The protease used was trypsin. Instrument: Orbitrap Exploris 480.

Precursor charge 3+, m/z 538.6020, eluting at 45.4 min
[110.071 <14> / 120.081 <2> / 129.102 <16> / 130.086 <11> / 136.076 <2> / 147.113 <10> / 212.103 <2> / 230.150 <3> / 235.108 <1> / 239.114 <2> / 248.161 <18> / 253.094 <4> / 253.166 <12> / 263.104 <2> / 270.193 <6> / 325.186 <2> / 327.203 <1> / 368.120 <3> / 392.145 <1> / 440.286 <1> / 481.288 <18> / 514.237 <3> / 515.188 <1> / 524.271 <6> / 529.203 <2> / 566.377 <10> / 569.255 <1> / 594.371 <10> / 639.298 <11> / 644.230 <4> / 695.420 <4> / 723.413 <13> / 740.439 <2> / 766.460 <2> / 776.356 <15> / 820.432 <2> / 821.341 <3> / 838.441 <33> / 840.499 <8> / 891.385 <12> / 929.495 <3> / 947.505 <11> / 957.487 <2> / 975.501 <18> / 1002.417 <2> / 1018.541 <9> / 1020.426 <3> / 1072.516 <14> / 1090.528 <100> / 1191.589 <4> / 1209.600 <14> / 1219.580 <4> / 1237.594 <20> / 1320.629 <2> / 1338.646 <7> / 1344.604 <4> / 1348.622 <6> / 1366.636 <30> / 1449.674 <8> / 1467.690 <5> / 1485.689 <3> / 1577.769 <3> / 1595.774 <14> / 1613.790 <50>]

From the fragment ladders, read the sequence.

Charge 3+ and m/z 538.6020 put the neutral mass of the precursor at 1612.784 Da.

The y series is read from the C-terminus and starts from water plus a proton (19.018):
y1 147.113: +128.095 = K
y2 248.161: +101.048 = T
y4 524.271: +276.110 = a gap, perhaps E + F
y5 639.298: +115.027 = D
y6 776.356: +137.058 = H
y7 891.385: +115.029 = D
y8 1020.426: +129.041 = E
y? 1344.604: +324.178 = an unassigned stretch
Whole peptide (MH+) minus the last y ion: 269.19 = a gap, perhaps L/I + R

b ladder (N-terminus first), start = proton (1.007):
b2 270.193: +269.186 = a gap, perhaps L/I + R
b4 481.288: +211.095 = a gap, perhaps N + P
b5 594.371: +113.083 = L/I
b6 723.413: +129.042 = E
b7 838.441: +115.028 = D
b8 975.501: +137.060 = H
b9 1090.528: +115.027 = D
b10 1237.594: +147.066 = F
b11 1366.636: +129.042 = E
b12 1467.690: +101.054 = T
Final b -> MH+ less water: 128.09 = K

Combined: [269.186][211.095]LEDHDFETK. These steps give only the mass of each gap. Read L as L or I.

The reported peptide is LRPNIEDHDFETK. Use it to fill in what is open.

LR weighs 269.185, for the gap of 269.186.
PN weighs 211.096, for the gap of 211.095.
Total: 1612.785 Da calculated, 1612.784 Da from the precursor.

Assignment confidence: very strong
Ion assignments:
| m/z | ion |
|---|---|
| 110.07 | H immonium |
| 120.08 | F immonium |
| 129.10 | y(1)-H2O |
| 130.09 | y(1)-NH3 |
| 147.11 | y(1) |
| 212.10 | int(PN) |
| 230.15 | y(2)-H2O |
| 235.11 | int(DF-CO) |
| 248.16 | y(2) |
| 253.09 | int(DH) |
| 253.17 | b(2)-NH3 |
| 263.10 | int(DF) |
| 270.19 | b(2) |
| 325.19 | int(PNI) |
| 368.12 | int(DHD) |
| 392.15 | int(DFE) |
| 481.29 | b(4) |
| 515.19 | int(DHDF) |
| 524.27 | y(4) |
| 529.20 | int(HDFE) |
| 566.38 | a(5) |
| 569.26 | int(PNIED) |
| 594.37 | b(5) |
| 639.30 | y(5) |
| 695.42 | a(6) |
| 723.41 | b(6) |
| 776.36 | y(6) |
| 820.43 | b(7)-H2O |
| 838.44 | b(7) |
| 891.39 | y(7) |
| 947.51 | a(8) |
| 957.49 | b(8)-H2O |
| 975.50 | b(8) |
| 1002.42 | y(8)-H2O |
| 1020.43 | y(8) |
| 1072.52 | b(9)-H2O |
| 1090.53 | b(9) |
| 1209.60 | a(10) |
| 1219.58 | b(10)-H2O |
| 1237.59 | b(10) |
| 1338.65 | a(11) |
| 1344.60 | y(11) |
| 1348.62 | b(11)-H2O |
| 1366.64 | b(11) |
| 1449.67 | b(12)-H2O |
| 1467.69 | b(12) |
| 1613.79 | parent |